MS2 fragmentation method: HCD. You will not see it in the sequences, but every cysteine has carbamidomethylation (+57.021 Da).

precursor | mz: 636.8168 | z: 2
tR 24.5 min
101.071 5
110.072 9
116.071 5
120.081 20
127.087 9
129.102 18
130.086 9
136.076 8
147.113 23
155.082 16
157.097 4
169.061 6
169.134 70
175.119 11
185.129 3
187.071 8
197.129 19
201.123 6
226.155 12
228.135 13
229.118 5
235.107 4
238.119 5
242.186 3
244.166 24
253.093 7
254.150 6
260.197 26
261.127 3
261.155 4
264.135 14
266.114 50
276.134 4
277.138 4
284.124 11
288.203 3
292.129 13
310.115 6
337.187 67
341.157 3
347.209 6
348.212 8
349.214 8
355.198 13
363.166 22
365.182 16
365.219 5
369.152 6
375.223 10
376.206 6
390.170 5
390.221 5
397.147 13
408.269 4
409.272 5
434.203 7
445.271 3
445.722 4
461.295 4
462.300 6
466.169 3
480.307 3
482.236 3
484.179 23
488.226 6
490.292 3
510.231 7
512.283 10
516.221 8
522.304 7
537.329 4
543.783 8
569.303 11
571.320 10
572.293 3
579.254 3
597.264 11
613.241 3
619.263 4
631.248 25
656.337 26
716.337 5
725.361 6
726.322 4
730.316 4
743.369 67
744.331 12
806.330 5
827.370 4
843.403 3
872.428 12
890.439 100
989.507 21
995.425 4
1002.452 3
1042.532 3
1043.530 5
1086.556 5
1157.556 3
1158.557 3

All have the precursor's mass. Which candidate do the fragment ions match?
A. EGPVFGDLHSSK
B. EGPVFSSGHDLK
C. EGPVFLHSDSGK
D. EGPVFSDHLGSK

B (EGPVFSSGHDLK).

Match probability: 99%
Marked peaks: 110.07 is H immonium, 120.08 is F immonium, 127.09 is int. GP-CO, 129.10 is y(1)-H2O, 130.09 is y(1)-NH3, 147.11 is y(1), 155.08 is int. GP, 169.06 is b(2)-H2O, 169.13 is int. PV-CO, 187.07 is b(2), 197.13 is int. PV, 201.12 is int. DL-CO, 229.12 is int. DL, 235.11 is int. FS, 242.19 is y(2)-H2O, 253.09 is int. HD, 254.15 is int. GPV, 260.20 is y(2), 266.11 is b(3)-H2O, 284.12 is b(3), 310.12 is int. GHD, 365.18 is b(4)-H2O, 369.15 is int. SSGH, 375.22 is y(3), 397.15 is int. SGHD, 445.72 is y(8)++, 512.28 is y(4), 543.78 is y(10)++, 569.30 is y(5), 572.29 is y(11)++, 656.34 is y(6), 725.36 is y(7)-H2O, 743.37 is y(7), 872.43 is y(8)-H2O, 890.44 is y(8), 989.51 is y(9), 995.43 is b(10)-H2O, 1086.56 is y(10)